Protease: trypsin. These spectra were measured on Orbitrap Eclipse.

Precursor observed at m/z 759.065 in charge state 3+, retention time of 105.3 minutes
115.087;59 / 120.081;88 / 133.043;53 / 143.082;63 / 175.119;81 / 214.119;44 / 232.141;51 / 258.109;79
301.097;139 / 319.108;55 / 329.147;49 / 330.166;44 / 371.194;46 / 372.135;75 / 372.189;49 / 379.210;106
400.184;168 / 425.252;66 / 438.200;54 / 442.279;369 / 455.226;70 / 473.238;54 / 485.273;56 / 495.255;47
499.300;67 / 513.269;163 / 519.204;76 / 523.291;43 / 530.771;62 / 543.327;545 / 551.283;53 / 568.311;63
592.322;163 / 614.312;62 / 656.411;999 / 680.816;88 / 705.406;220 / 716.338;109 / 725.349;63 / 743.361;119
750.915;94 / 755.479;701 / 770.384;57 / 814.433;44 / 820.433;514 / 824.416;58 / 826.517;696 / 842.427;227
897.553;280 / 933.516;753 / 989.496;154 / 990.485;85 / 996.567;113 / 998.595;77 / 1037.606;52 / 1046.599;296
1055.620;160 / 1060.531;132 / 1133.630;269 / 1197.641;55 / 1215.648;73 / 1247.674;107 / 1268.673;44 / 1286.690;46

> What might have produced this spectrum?
AAAGEITEVFAC[+57.0215]GTAAVITPVAR
Confidence in the match: confident

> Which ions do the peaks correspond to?
115.087 [a2] | 120.081 [Imm-F] | 133.043 [Imm-C(cam)] | 143.082 [b2] | 175.119 [y1] | 214.119 [b3] | 258.109 [int(AGE)] | 301.097 [int(C[+57.0215]GT-H2O)] | 319.108 [int(C[+57.0215]GT)] | 329.147 [int(AAGE)] | 330.166 [int(TEV)] | 371.194 [int(AGEI)] | 372.189 [a5] | 400.184 [b5] | 425.252 [y4-NH3] | 442.279 [y4] | 485.273 [a6] | 495.255 [b6-H2O] | 513.269 [b6] | 543.327 [y5] | 614.312 [b7] | 656.411 [y6] | 725.349 [b8-H2O] | 743.361 [b8] | 755.479 [y7] | 824.416 [b9-H2O] | 826.517 [y8] | 842.427 [b9] | 897.553 [y9] | 989.496 [b10] | 998.595 [y10] | 1037.606 [y11-H2O] | 1055.620 [y11] | 1060.531 [b11] | 1197.641 [y12-H2O] | 1215.648 [y12] | 1268.673 [y13-H2O] | 1286.690 [y13]
Likely interfering peptide: LGTNSLLDINVFGR, charge 2, m/z 759.92; its peaks: 232.141 [y2] | 379.210 [y3] | 473.238 [b5] | 592.322 [y5] | 705.406 [y6] | 814.433 [b8] | 820.433 [y7] | 933.516 [y8] | 1046.599 [y9] | 1133.630 [y10] | 1247.674 [y11]